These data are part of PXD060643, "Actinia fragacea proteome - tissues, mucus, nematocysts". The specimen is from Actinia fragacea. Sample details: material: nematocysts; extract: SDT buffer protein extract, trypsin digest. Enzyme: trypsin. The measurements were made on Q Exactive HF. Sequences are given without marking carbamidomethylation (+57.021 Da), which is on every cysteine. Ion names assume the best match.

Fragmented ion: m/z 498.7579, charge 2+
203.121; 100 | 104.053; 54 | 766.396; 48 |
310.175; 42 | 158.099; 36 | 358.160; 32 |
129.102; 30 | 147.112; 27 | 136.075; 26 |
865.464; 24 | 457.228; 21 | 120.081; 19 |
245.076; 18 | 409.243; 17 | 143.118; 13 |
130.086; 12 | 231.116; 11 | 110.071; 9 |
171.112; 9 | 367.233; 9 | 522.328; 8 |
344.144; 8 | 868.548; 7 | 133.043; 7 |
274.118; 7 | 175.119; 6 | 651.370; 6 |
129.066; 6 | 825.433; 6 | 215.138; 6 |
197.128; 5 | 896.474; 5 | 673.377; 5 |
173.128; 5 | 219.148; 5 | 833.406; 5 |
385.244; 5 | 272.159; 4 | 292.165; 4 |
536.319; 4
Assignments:
ion	m/z
imm(M)	104.05
y1-H2O	129.10
y1-NH3	130.09
imm(Y)	136.08
y1	147.11
a2	203.12
b2	231.12
int. DE	245.08
y2-H2O	292.17
y2	310.18
int. VDE	344.14
int. DEI	358.16
y3	409.24
int. VDEI	457.23
y4	522.33
y5	651.37
y6	766.40
y7	865.46
Ranking:
1. MVDEIVYK (confident)
PTMs: none
Elemental formula: C45H73N9O14S
Calculated mass: 995.4998 Da
Error: +1.5 ppm
Explained intensity: 73%
Cleavages seen: 7 of 7
Observed mass: 995.501 Da
Residues whose order the peaks leave open: none